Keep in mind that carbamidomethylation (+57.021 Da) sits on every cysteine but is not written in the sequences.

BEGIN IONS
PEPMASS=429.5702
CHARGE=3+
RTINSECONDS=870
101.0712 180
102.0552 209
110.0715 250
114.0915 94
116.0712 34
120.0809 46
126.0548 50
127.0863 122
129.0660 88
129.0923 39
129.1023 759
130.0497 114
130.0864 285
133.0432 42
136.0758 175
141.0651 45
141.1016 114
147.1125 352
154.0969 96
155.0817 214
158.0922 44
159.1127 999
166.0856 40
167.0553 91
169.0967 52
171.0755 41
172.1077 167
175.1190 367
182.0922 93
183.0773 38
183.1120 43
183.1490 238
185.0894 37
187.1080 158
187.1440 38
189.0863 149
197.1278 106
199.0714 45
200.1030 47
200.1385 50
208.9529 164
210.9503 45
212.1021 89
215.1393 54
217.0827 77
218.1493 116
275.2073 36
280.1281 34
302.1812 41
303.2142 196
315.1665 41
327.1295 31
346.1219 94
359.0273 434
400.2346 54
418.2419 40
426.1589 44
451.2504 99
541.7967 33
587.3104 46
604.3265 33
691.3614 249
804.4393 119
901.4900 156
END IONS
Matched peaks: y1 +K 147.1125; y2 +K 275.2073; y5 +EEA 604.3265; y6 +S 691.3614; y7 +I 804.4393; y8 +P 901.4900; y8++ 451.2504; b2 +SV 187.1080; b3 +Q 315.1665; y1-H2O 129.1023; y1-NH3 130.0864; y5-NH3 587.3104; y10-H2O++ 541.7967; b2-H2O 169.0967; a2 159.1127; SEE internal 346.1219; imm Q 101.0712; imm E 102.0552
Leading candidate: SVQAPISEEAKK (secure, 99%)
Modifications: none; Theoretical neutral mass: 1285.6878 Da; Mass error: +0.8 ppm; Matched intensity: 46%; Bond coverage: 8 of 11; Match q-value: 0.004; Observed mass: 1285.689 Da; Specificity: one end was not made by the enzyme; Order not fixed by the main ion series: S1-V2, E8-A10

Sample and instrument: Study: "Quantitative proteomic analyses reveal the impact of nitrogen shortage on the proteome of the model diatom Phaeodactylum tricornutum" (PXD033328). The sample originates from Phaeodactylum tricornutum. Sample details: strain: Pt1 CCMP2561; material: cells; time: 7 days. Protein digestion was performed with trypsin. These are HCD spectra acquired on Q Exactive HF.